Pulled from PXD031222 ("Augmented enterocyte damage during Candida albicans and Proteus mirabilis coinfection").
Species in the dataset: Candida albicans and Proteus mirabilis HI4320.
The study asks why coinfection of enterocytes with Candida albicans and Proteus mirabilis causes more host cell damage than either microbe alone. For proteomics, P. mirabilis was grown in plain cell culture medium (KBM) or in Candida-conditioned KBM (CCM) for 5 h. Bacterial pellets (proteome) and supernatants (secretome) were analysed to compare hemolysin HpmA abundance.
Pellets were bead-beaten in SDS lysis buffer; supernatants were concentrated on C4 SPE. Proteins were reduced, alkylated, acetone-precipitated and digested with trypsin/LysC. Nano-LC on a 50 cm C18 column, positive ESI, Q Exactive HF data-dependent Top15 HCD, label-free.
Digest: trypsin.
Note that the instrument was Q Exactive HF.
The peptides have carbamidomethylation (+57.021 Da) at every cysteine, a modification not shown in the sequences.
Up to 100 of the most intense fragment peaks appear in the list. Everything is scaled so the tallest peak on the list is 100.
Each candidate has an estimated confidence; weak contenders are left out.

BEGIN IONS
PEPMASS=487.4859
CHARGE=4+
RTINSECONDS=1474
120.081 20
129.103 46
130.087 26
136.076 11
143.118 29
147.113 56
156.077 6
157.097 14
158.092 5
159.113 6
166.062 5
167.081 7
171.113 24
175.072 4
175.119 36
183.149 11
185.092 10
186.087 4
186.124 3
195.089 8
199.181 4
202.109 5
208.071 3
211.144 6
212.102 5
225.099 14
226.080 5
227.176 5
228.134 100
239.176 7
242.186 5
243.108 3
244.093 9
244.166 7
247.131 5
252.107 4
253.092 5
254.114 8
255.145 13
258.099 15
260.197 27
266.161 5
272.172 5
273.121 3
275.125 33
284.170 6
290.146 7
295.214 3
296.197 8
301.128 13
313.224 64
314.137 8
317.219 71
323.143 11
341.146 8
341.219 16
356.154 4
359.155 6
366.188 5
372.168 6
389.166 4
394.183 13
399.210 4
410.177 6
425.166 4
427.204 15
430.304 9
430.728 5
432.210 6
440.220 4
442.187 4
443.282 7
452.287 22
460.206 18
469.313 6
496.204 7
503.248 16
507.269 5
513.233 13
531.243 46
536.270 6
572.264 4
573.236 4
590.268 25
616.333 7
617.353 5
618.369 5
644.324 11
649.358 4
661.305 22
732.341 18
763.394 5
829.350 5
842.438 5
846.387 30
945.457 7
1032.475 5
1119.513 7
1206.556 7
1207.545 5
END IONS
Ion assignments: 175.119 (y1); 290.146 (y2); 427.204 (y3); 590.268 (y4); 661.305 (y5); 732.341 (y6); 846.387 (y7); 945.457 (y8); 1032.475 (y9); 1119.513 (y10); 1206.556 (y11); 275.125 (b2); 389.166 (b4); 195.089 (b4++); 460.206 (b5); 531.243 (b6); 644.324 (b7); 158.092 (y1-NH3); 273.121 (y2-NH3); 410.177 (y3-NH3); 572.264 (y4-H2O); 573.236 (y4-NH3); 829.350 (y7-NH3); 314.137 (b3-H2O); 513.233 (b6-H2O); 247.131 (a2); 432.210 (a5); 503.248 (a6); 616.333 (a7); 186.087 (internal-GGA); 252.107 (internal-HGG); 359.155 (internal-PSSS); 372.168 (internal-AYH); 136.076 (imm(Y))
Candidate peptides:
1. HHGGAALPSSSVNAAYHDR	firm, 99%
Elemental formula: C82H123N29O27; Matched intensity: 32%; Protein: Glycerol-3-phosphate regulon repressor (glpR, B4EZN1); Location: 52-70; Species: Proteus mirabilis; Precursor neutral mass: 1945.914 Da